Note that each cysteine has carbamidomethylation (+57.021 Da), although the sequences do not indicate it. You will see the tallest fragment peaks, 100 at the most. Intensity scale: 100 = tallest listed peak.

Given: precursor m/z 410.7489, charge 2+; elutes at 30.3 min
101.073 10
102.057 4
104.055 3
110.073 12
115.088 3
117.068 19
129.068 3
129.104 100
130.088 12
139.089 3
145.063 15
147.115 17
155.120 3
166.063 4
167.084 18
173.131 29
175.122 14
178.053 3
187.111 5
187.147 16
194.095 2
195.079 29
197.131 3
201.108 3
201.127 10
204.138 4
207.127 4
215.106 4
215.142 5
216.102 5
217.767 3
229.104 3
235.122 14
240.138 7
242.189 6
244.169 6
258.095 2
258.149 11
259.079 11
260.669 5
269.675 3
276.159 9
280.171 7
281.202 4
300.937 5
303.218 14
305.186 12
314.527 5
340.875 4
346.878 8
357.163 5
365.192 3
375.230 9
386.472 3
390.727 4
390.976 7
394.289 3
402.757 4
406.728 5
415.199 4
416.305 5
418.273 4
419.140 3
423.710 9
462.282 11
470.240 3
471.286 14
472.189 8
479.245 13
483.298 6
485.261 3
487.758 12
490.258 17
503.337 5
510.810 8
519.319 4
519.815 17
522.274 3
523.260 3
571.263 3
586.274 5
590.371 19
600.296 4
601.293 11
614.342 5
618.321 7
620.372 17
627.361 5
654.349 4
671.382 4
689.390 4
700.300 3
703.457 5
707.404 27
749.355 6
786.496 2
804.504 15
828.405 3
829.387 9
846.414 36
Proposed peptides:
- ISTTITGK (99%)
PTMs: none
Monoisotopic mass: 819.4702 Da
Intensity explained: 28%
Cleavages seen: 7 of 7
Precursor neutral mass: 819.483 Da
Assigned peaks: 129.10: y1-H2O; 173.13: a2; 707.40: y7; 147.12: y1; 620.37: y6; 130.09: y1-NH3; 305.19: y3; 201.13: b2; 187.11: y2-NH3; 519.32: y5; 689.39: y7-H2O; 204.14: y2; 418.27: y4
Likely co-fragmented peptide: QM[Oxidation]ITNPHTISSIKR [z=4] - 175.12: y1; 303.22: y2; 416.31: y3; 503.34: y4; 590.37: y5; 703.46: y6; 804.50: y7

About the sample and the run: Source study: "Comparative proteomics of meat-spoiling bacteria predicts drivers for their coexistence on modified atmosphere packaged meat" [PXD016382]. Sample conditions: material: bacterial cells; medium: meat simulation medium; time: exponential growth phase. The protease here was trypsin. Data were collected with HCD fragmentation on Q Exactive HF-X.